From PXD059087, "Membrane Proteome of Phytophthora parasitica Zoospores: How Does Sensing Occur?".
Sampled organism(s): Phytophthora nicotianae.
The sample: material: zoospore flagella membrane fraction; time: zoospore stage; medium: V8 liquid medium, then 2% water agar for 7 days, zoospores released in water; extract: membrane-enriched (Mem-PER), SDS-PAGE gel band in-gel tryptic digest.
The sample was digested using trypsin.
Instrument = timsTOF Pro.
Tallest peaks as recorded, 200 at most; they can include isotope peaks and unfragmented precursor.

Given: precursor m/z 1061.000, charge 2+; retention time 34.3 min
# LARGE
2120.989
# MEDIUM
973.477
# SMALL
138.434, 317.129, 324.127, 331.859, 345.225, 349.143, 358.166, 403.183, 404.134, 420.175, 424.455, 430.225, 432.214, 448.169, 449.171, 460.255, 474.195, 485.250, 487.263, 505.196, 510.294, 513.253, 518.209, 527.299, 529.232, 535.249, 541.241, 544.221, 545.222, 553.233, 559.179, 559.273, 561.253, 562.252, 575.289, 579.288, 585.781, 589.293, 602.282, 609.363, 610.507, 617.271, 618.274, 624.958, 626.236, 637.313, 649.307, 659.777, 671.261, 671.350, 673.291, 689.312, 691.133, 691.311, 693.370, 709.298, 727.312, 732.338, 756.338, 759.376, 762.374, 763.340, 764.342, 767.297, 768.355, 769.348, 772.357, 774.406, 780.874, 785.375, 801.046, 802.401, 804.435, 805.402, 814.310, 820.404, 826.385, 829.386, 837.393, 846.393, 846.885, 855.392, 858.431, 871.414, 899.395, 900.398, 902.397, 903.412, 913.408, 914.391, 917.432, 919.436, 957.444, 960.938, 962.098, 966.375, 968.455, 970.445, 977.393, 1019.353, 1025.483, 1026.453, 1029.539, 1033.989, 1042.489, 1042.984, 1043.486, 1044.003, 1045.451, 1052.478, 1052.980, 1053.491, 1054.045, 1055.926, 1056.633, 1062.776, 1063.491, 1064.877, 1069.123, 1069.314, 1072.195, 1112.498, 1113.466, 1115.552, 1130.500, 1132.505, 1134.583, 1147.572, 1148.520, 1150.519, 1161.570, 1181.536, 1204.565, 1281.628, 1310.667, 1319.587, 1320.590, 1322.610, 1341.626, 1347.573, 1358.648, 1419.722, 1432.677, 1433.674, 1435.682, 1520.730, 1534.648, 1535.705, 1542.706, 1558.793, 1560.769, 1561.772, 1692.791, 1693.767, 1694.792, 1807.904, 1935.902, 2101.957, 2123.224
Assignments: {"345.225": "y3 +IGR", "460.255": "y4 +D", "589.293": "y5 +E", "763.340": "y6 +C[+71.0371]", "973.477": "y8 +PI", "1204.565": "y11 +GSS", "1319.587": "y12 +D", "1432.677": "y13 +L", "780.874": "y14²⁺ +Q", "846.393": "y15²⁺ +M", "1935.902": "y17 +ML", "968.455": "y17²⁺", "1025.483": "y18²⁺ +N", "317.129": "b3 +ANM", "561.253": "b5 +LM", "689.312": "b6 +Q", "802.401": "b7 +L", "917.432": "b8 +D", "1148.520": "b11 +GSS", "1358.648": "b13 +PI", "1042.489": "y9-H2O", "1043.486": "y9-NH3", "1542.706": "y14-H2O", "772.357": "y14-NH3²⁺", "837.393": "y15-H2O²⁺", "544.221": "b5-NH3", "785.375": "b7-NH3", "1130.500": "b11-H2O", "1341.626": "b13-NH3", "774.406": "a7", "1052.478": "precursor-NH3²⁺", "2120.989": "precursor", "545.222": "b5-NH3+i", "562.252": "b5+i", "764.342": "y6+i", "1052.980": "precursor-NH3²⁺+i", "1320.590": "y12+i", "1433.674": "y13+i"}
Proposed peptides:
1. ANMLMQLDGSSPIC[+71.0371]EDIGR: 0.90
PTMs: propionamide on C14 | Formula: C86H145N25O31S3 | Intensity explained: 73% | Bonds covered: 13 of 18 | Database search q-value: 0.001 | Measured neutral mass: 2119.985 Da | Order not fixed by the main ion series: G9-S11, P12-I13, I17-R19